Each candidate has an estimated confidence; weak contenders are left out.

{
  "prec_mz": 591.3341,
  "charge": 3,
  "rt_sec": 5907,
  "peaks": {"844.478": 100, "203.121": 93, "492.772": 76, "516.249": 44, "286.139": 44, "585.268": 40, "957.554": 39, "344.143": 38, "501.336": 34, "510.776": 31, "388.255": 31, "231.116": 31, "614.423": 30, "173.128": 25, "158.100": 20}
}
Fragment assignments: a_2 (203.121), b_2 (231.116), VDA internal (286.139), LDD internal (344.143), y_3 (388.255), y_4 (501.336), b_5 (516.249), y_5 (614.423), y_7 (844.478), y_8 (957.554)
Match: MVVDAVSLLDDLLQLK (highly likely, 90%)
PTMs: none; Molecular formula: C79H138N18O25S; Share of listed intensity explained: 72%; Measured neutral mass: 1770.980 Da

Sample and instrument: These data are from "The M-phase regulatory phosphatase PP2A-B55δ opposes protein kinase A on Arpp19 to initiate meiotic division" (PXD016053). The sample analysed here came from Xenopus laevis. Proteolysis: trypsin. The experiment used Q Exactive Plus as its mass spectrometer.